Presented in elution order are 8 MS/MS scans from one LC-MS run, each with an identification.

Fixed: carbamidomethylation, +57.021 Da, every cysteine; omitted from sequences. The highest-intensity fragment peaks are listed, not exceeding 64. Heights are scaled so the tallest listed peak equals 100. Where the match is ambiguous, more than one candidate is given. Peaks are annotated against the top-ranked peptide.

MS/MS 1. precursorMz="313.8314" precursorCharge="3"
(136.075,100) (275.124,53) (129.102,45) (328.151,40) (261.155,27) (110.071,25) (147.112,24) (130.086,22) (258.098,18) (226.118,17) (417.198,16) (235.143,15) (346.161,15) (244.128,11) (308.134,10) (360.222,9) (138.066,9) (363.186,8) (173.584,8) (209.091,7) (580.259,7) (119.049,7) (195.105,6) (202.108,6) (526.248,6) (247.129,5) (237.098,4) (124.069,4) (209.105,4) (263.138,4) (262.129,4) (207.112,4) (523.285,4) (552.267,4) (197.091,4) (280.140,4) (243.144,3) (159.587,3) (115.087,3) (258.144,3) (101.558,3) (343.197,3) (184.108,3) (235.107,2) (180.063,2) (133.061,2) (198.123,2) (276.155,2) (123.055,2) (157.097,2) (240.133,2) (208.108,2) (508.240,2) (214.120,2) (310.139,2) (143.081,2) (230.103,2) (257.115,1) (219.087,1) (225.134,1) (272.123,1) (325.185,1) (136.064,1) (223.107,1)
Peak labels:
- 147.11: y1
- 261.16: y2
- 360.22: y3
- 523.29: y4
- 275.12: b2
- 138.07: b2++
- 346.16: b3
- 173.58: b3++
- 417.20: b4
- 209.11: b4++
- 580.26: b5
- 129.10: y1-H2O
- 130.09: y1-NH3
- 243.14: y2-H2O
- 244.13: y2-NH3
- 343.20: y3-NH3
- 257.12: b2-H2O
- 328.15: b3-H2O
- 247.13: a2
- 552.27: a5
- 115.09: int(AA-CO)
- 143.08: int(AA)
- 207.11: int(AY-CO)
- 214.12: int(VN)
- 235.11: int(AY)
- 235.14: int(YV-CO)
- 263.14: int(YV)
- 280.14: int(HAA)
- 110.07: imm(H)
- 136.08: imm(Y)
Sequences that fit: {"HHAAYVNK": "confident"}
Modifications: none | Matched intensity: 77% | Bonds covered: 6 of 7 | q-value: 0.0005

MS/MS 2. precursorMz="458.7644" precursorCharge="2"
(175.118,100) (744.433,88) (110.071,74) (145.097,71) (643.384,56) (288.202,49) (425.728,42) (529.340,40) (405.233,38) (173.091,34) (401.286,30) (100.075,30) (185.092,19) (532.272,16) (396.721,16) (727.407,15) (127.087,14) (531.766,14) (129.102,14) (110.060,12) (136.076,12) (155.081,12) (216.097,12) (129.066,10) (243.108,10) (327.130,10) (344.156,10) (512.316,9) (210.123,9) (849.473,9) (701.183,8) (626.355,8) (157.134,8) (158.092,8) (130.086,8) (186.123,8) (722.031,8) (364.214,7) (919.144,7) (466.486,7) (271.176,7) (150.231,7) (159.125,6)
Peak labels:
- 175.12: y1
- 288.20: y2
- 401.29: y3
- 529.34: y4
- 643.38: y5
- 744.43: y6
- 173.09: b2
- 158.09: y1-NH3
- 271.18: y2-NH3
- 512.32: y4-NH3
- 626.36: y5-NH3
- 727.41: y6-NH3
- 155.08: b2-H2O
- 145.10: a2
- 216.10: int(TN)
- 243.11: int(NQ)
- 344.16: int(TNQ)
Sequences that fit: {"ATTNQLIR": "confident"}
Modifications: none | Matched intensity: 57% | Bonds covered: 6 of 7 | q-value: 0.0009

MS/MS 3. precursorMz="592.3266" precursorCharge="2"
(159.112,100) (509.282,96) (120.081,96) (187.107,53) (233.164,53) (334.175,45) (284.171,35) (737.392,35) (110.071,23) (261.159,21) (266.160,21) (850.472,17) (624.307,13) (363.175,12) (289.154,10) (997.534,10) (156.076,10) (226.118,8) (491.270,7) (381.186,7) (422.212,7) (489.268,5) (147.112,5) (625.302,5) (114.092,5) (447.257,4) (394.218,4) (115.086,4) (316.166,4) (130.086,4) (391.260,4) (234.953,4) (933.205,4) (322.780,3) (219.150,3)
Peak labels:
- 147.11: y1
- 284.17: y2
- 509.28: y4
- 624.31: y5
- 737.39: y6
- 850.47: y7
- 997.53: y8
- 187.11: b2
- 334.18: b3
- 447.26: b4
- 130.09: y1-NH3
- 266.16: y2-H2O
- 394.22: y3-H2O
- 491.27: y4-H2O
- 316.17: b3-H2O
- 159.11: a2
- 226.12: int(PQ)
- 233.16: int(FI-CO)
- 261.16: int(FI)
- 363.18: int(PQH)
- 489.27: int(FIID)
- 110.07: imm(H)
- 120.08: imm(F)
Sequences that fit: {"SVFIIDPQHK": "confident"}
Modifications: none | Matched intensity: 91% | Bonds covered: 7 of 9 | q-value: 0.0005

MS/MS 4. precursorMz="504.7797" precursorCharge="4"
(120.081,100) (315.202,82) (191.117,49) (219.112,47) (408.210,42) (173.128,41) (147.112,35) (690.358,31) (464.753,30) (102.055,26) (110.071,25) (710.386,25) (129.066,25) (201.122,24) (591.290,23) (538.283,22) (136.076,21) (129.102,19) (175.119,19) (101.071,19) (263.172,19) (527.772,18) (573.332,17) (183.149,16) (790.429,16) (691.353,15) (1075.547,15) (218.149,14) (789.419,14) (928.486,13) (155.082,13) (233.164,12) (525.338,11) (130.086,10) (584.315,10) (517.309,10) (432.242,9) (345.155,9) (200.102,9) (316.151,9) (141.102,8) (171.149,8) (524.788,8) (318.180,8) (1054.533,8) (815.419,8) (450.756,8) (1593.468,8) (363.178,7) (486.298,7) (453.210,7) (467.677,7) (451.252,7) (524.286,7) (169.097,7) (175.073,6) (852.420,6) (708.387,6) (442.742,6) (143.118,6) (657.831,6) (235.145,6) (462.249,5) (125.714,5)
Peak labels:
- 147.11: y1
- 218.15: y2
- 315.20: y3
- 525.34: y5
- 263.17: y5++
- 815.42: b7
- 408.21: b7++
- 928.49: b8
- 464.75: b8++
- 538.28: b9++
- 129.10: y1-H2O
- 130.09: y1-NH3
- 201.12: y2-NH3
- 101.07: imm(Q)
- 102.06: imm(E)
- 110.07: imm(H)
- 120.08: imm(F)
Sequences that fit: {"IAHLHQDLFIESSPIPAK": "probable"}
Modifications: none | Matched intensity: 44% | Bonds covered: 7 of 17 | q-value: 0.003

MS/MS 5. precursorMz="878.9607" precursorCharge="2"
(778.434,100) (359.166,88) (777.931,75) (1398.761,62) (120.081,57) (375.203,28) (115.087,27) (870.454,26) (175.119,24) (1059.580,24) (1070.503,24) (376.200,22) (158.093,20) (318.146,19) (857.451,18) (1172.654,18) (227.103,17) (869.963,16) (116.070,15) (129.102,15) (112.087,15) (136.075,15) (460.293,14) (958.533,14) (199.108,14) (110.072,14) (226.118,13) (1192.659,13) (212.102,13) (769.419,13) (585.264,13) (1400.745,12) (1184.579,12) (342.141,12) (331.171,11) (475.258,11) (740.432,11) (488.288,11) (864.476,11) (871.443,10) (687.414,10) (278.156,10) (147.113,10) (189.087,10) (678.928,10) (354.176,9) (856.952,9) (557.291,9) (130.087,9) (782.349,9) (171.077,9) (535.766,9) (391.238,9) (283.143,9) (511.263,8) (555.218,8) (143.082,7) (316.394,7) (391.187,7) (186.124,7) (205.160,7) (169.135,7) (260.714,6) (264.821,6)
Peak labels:
- 175.12: y1
- 376.20: y4
- 475.26: y5
- 687.41: y7
- 958.53: y10
- 1059.58: y11
- 1172.65: y12
- 1398.76: y14
- 777.93: y15++
- 359.17: b3
- 585.26: b5
- 1070.50: b10
- 535.77: b10++
- 158.09: y1-NH3
- 769.42: y15-NH3++
- 342.14: b3-NH3
- 331.17: a3
- 869.96: precursor-H2O++
- 870.45: precursor-NH3++
- 115.09: int(AA-CO)
- 143.08: int(AA)
- 199.11: int(PE-CO)
- 227.10: int(PE)
- 112.09: imm(R-NH3)
- 778.43: y15++ M+1
Sequences that fit: {"SDRPELTAAEIVVSGGR": "confident"}
Modifications: none | Matched intensity: 59% | Bonds covered: 9 of 16 | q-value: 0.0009

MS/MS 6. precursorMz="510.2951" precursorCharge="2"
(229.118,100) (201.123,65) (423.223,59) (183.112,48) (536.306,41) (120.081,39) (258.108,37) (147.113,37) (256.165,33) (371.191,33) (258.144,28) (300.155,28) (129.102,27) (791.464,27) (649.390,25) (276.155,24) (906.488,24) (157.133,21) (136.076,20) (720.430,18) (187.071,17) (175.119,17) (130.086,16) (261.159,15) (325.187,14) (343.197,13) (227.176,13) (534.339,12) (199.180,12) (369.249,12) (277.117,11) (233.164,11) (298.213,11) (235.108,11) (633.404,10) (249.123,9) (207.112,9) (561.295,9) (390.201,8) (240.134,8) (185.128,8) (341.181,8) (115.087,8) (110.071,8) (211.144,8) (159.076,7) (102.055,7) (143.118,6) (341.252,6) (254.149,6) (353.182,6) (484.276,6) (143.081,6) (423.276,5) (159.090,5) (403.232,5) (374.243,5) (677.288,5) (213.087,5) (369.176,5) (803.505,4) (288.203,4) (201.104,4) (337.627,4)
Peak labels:
- 147.11: y1
- 276.16: y2
- 423.22: y3
- 536.31: y4
- 649.39: y5
- 720.43: y6
- 791.46: y7
- 906.49: y8
- 229.12: b2
- 300.16: b3
- 371.19: b4
- 484.28: b5
- 129.10: y1-H2O
- 130.09: y1-NH3
- 258.14: y2-H2O
- 353.18: b4-H2O
- 201.12: a2
- 343.20: a4
- 115.09: int(AA-CO)
- 143.08: int(AA)
- 157.13: int(AI-CO)
- 159.08: int(DA-CO)
- 185.13: int(AI)
- 187.07: int(DA)
- 199.18: int(II-CO)
- 227.18: int(II)
- 233.16: int(IF-CO)
- 249.12: int(FE-CO)
- 256.17: int(AAI)
- 258.11: int(DAA)
- 261.16: int(IF)
- 277.12: int(FE)
- 298.21: int(AII)
- 369.25: int(AAII)
- 374.24: int(IIF)
- 390.20: int(IFE)
- 102.06: imm(E)
- 120.08: imm(F)
Sequences that fit: {"LDAAIIFEK": "confident"}
Modifications: none | Matched intensity: 78% | Bonds covered: 8 of 8 | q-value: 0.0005

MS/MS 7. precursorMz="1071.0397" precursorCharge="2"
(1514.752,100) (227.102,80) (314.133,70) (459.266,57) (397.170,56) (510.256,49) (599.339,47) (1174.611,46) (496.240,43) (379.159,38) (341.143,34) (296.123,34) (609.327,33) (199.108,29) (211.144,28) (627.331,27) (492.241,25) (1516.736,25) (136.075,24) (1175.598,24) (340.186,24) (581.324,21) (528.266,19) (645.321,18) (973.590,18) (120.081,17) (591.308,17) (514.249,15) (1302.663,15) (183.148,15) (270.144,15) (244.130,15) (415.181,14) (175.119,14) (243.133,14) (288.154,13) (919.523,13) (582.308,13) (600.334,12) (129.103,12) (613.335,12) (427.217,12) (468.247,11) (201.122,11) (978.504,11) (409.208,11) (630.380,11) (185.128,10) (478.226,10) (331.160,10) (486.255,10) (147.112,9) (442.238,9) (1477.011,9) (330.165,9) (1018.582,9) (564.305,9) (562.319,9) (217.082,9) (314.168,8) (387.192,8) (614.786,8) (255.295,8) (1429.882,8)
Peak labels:
- 175.12: y1
- 459.27: y4
- 645.32: y6
- 978.50: y9
- 1174.61: y11
- 1302.66: y12
- 1514.75: y14
- 211.14: b2
- 340.19: b3
- 427.22: b4
- 528.27: b5
- 627.33: b6
- 442.24: y4-NH3
- 409.21: b4-H2O
- 510.26: b5-H2O
- 609.33: b6-H2O
- 183.15: a2
- 599.34: a6
- 270.14: int(STV-H2O)
- 288.15: int(STV)
- 296.12: int(PES-H2O)
- 314.13: int(PES)
- 341.14: int(PDQ)
- 415.18: int(PEST)
- 514.25: int(PESTV)
- 120.08: imm(F)
Sequences that fit: {"LPESTVPDQPVSFVADNGIR": "confident"}
Modifications: none | Matched intensity: 53% | Bonds covered: 11 of 19 | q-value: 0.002

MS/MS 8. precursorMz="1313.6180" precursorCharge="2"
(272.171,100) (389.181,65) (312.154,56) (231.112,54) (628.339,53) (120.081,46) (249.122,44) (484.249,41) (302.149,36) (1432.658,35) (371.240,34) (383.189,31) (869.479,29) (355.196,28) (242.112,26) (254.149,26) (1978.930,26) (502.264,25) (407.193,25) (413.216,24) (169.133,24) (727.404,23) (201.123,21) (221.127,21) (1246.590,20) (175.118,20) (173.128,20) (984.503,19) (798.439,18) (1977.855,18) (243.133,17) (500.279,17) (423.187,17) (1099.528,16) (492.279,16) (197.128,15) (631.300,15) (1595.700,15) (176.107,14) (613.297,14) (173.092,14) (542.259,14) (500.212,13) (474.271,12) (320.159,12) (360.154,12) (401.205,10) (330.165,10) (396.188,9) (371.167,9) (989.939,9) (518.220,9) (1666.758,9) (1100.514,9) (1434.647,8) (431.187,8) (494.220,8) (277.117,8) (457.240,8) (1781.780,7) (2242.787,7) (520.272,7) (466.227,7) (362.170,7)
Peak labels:
- 175.12: y1
- 272.17: y2
- 371.24: y3
- 500.28: y4
- 628.34: y5
- 727.40: y6
- 798.44: y7
- 869.48: y8
- 984.50: y9
- 1099.53: y10
- 1246.59: y11
- 1432.66: y13
- 1595.70: y14
- 1666.76: y15
- 1781.78: y16
- 249.12: b2
- 320.16: b3
- 407.19: b4
- 520.27: b5
- 231.11: b2-H2O
- 302.15: b3-H2O
- 389.18: b4-H2O
- 502.26: b5-H2O
- 631.30: b6-H2O
- 221.13: a2
- 492.28: a5
- 169.13: int(PV-CO)
- 173.09: int(TA)
- 173.13: int(SI-CO)
- 197.13: int(PV)
- 201.12: int(SI)
- 243.13: int(IE)
- 277.12: int(EF)
- 312.15: int(PVD)
- 330.17: int(SIE)
- 383.19: int(PVDA)
- 120.08: imm(F)
Sequences that fit: {"FTASIEPVDAYGEFDDAAVQEVPR": "confident"}
Modifications: none | Matched intensity: 72% | Bonds covered: 19 of 23 | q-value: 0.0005

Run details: The protease here was trypsin. The peptide ions were fragmented by HCD; the mass spectrometer was Q Exactive.